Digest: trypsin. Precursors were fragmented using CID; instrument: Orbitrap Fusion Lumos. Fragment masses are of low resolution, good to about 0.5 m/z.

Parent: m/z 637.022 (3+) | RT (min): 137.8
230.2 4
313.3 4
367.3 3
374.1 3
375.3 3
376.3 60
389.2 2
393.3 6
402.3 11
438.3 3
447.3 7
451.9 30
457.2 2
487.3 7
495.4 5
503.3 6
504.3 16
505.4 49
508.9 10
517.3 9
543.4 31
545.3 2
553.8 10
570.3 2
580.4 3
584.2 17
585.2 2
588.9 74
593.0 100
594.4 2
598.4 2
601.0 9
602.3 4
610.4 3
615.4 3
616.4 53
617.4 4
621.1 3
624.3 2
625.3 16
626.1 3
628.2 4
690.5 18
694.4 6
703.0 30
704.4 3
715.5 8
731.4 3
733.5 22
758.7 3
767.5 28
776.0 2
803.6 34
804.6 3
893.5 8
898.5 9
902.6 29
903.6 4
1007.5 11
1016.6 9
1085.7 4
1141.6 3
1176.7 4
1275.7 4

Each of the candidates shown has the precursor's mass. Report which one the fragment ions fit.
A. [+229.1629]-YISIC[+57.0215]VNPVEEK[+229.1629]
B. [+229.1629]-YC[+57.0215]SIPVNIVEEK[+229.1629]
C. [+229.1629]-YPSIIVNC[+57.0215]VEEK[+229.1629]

Candidate C.

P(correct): 99%
What each peak is: {"y4 2+": 367.3, "y1": 376.3, "b1": 393.3, "b5 2+": 402.3, "y5 2+": 447.3, "b6 2+": 451.9, "y2-H2O": 487.3, "y6 2+": 504.3, "y2": 505.4, "b7 2+": 508.9, "y7 2+": 553.8, "b8 2+": 588.9, "y8 2+": 610.4, "y3-H2O": 616.4, "b4": 690.5, "b10 2+": 703.0, "y4-H2O": 715.5, "y4": 733.5, "b11 2+": 767.5, "b5": 803.6, "b5 isotope": 804.6, "y5": 893.5, "b6": 902.6, "b6 isotope": 903.6, "y6": 1007.5, "b7": 1016.6, "b8": 1176.7, "b9": 1275.7}